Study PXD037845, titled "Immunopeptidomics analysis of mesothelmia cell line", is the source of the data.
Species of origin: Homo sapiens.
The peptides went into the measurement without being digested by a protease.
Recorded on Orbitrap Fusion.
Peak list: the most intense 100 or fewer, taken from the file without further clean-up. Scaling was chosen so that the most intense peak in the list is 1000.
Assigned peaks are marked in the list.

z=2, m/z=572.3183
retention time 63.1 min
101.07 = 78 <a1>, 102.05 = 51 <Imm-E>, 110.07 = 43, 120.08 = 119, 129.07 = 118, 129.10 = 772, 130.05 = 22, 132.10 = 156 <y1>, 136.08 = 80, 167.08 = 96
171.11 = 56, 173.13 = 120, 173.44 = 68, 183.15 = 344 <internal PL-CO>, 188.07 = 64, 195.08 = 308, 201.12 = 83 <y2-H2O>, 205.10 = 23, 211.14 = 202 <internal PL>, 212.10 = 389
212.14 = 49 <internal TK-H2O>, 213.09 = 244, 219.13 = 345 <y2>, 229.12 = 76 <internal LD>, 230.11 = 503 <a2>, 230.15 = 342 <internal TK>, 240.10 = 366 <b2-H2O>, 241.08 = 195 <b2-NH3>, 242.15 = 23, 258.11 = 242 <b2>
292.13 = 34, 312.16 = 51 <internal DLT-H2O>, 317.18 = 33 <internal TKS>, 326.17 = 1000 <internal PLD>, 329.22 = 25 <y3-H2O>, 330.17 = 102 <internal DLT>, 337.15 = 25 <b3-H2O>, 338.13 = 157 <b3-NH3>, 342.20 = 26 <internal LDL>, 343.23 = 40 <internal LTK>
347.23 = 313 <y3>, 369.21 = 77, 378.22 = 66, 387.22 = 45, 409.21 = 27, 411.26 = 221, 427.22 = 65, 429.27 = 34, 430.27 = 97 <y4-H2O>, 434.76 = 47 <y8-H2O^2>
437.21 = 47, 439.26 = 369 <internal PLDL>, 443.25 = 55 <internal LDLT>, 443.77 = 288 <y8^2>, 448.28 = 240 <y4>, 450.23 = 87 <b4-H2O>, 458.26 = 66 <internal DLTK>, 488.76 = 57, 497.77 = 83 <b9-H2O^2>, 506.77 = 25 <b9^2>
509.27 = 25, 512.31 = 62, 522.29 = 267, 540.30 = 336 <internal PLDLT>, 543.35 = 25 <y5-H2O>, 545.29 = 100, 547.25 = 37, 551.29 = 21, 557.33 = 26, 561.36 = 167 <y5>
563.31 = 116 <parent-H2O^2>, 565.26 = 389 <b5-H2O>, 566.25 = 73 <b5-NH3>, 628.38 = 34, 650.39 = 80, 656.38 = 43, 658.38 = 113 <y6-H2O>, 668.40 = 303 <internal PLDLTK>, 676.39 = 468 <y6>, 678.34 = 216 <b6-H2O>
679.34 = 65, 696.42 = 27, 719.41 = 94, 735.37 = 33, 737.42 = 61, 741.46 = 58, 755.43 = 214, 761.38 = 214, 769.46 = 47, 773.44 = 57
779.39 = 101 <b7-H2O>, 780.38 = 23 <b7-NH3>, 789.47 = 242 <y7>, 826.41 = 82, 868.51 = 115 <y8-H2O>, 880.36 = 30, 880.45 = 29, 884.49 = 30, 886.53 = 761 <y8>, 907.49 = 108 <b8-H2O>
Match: QEPLDLTKSL (99%)
PTMs: none; Bonds covered: 8 of 9; Precursor neutral mass: 1142.622 Da; Order taken from the database: Q1-E2